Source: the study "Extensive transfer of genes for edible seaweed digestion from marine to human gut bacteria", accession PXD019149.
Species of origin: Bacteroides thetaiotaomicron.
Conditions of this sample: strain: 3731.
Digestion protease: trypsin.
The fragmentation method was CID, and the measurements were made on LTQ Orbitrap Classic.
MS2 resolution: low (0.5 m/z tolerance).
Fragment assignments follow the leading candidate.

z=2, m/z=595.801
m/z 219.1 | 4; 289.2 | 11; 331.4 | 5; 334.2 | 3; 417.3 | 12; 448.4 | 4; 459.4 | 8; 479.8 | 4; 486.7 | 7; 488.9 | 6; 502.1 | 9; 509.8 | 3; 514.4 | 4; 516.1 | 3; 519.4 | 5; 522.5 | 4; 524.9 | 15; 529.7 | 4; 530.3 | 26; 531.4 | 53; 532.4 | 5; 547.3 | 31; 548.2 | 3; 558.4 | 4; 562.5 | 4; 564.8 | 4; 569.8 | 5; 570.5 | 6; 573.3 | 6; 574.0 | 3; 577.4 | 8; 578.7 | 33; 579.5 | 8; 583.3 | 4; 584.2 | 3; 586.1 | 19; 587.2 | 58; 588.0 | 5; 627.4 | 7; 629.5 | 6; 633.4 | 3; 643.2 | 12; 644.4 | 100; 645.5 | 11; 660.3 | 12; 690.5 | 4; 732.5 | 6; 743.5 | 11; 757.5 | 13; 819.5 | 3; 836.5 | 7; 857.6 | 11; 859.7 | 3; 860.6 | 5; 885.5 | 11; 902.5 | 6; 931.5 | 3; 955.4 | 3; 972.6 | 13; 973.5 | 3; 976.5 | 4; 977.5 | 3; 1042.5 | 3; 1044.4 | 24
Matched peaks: 587.2 -> p-H2O++, 531.4 -> y4, 530.3 -> y9++, 972.6 -> y8, 660.3 -> b6, 417.3 -> y3, 743.5 -> y6, 857.6 -> y7, 532.4 -> y4 M+1, 514.4 -> y4-NH3, 219.1 -> b2, 973.5 -> y8 M+1, 334.2 -> b3, 1042.5 -> y9-NH3
Peptide call: MSDNLVNNKR (confidence 55%); MSDNVLNNKR (confidence 40%)
Measured neutral mass: 1189.587 Da